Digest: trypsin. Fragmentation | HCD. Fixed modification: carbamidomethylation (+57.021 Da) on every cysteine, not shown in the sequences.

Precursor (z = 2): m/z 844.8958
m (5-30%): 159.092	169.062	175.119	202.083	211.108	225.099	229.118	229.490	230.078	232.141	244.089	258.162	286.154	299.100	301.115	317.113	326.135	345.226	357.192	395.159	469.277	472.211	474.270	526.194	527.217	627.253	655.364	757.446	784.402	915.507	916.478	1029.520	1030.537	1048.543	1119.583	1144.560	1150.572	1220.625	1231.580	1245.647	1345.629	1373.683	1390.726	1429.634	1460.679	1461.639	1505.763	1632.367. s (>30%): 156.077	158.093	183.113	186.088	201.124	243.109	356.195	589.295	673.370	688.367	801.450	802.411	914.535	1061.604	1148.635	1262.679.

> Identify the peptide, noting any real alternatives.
{"EVDNSDNLEGFILSH": "99%"}

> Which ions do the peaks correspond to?
  156.077 y1
  201.124 a2
  211.108 b2-H2O
  225.099 y2-H2O
  229.118 b2
  243.109 y2
  326.135 b3-H2O
  356.195 y3
  469.277 y4
  527.217 b5-H2O
  655.364 y6-H2O
  673.370 y6
  784.402 y7-H2O
  802.411 y7
  915.507 y8
  1029.520 y9
  1144.560 y10
  1231.580 y11
  1345.629 y12
  1429.634 b13-NH3
  1460.679 y13

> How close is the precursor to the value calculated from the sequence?
The computed m/z is 844.8917; the error is therefore +4.8 ppm.